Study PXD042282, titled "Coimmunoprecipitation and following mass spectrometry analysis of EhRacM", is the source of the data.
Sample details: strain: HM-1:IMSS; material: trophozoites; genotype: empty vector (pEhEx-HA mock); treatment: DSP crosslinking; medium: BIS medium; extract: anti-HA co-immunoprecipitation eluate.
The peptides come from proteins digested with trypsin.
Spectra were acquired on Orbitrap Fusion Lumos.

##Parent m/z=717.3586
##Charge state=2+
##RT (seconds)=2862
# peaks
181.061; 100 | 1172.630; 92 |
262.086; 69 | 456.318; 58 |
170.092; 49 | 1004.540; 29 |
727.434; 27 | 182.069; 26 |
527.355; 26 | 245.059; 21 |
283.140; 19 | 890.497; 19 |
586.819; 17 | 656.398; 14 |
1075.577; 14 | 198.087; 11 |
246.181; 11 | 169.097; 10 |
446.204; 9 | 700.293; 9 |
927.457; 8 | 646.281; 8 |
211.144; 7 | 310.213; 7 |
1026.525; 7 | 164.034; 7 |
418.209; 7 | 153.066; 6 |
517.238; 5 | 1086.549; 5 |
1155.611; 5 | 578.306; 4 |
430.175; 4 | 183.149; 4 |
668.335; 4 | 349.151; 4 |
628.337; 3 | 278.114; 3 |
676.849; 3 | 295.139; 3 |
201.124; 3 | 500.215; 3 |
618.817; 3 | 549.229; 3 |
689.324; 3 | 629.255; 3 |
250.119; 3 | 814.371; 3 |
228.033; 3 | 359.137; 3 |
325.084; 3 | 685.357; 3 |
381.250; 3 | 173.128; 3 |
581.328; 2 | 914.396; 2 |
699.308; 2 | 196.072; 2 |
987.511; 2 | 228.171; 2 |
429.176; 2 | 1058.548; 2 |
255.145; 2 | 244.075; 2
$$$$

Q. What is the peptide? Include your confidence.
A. NM(ox)PANYAEAPLVK
Match confidence: 99%

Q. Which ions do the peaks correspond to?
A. int. PA (169.097) | int. PL-CO (183.149) | b2-CH4SO (198.087) | int. PL (211.144) | y2-H2O (228.171) | b2-H2O (244.075) | b2-NH3 (245.059) | y2 (246.181) | int. NY-CO (250.119) | b2 (262.086) | int. NY (278.114) | int. PAN (283.140) | b3-CH4SO (295.139) | int. PLV (310.213) | int. ANY (349.151) | b3 (359.137) | int. APLV (381.250) | b4 (430.175) | int. PANY (446.204) | y4 (456.318) | int. PANYA (517.238) | y5 (527.355) | y11-NH3++ (578.306) | y11++ (586.819) | int. PANYAE (646.281) | y6 (656.398) | p-CH4SO++ (685.357) | y7 (727.434) | y8 (890.497) | b9-CH4SO (914.396) | y9-NH3 (987.511) | y9 (1004.540) | y10-NH3 (1058.548) | y10 (1075.577) | y11-NH3 (1155.611) | y11 (1172.630)

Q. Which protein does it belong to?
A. Pyruvate, phosphate dikinase (PPDK, P37213), residues 382 to 394.

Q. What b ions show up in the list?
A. b2, b3 and b4.